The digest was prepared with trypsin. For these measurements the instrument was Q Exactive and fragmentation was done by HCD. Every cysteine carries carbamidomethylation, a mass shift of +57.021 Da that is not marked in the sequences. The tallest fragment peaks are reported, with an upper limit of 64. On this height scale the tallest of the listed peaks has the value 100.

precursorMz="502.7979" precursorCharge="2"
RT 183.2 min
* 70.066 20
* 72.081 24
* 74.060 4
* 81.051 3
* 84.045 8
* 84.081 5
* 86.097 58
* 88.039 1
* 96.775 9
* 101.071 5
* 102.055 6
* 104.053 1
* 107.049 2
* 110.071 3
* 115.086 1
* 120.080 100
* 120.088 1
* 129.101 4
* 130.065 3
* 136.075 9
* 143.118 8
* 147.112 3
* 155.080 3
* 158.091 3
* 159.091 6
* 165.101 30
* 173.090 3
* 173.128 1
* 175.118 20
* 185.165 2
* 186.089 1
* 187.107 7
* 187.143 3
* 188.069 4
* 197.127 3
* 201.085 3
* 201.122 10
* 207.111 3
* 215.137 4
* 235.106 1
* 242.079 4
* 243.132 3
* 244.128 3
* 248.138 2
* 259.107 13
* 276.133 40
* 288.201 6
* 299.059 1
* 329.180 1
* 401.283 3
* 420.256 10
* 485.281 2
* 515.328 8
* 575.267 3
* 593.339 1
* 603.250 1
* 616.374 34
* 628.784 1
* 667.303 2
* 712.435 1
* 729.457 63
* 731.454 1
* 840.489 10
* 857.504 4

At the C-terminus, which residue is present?
It is arginine (R).

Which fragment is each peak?
74.060 is immonium T, 84.045 is immonium Q-NH3, 86.097 is immonium L/I, 101.071 is immonium Q, 120.080 is immonium F, 158.091 is y1-NH3, 175.118 is y1, 187.143 is int IT-CO, 197.127 is int IT-H2O, 215.137 is int IT, 248.138 is a2, 259.107 is b2-NH3, 276.133 is b2, 288.201 is y2, 329.180 is int ITN, 401.283 is y3, 420.256 is y7-H2O²⁺, 515.328 is y4, 616.374 is y5, 712.435 is y6-NH3, 729.457 is y6, 840.489 is y7-NH3

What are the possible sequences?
{"FQITNLLR": "99%"}

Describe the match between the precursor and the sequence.
The computed m/z is 502.7980; the error is therefore -0.2 ppm.

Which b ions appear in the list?
b2.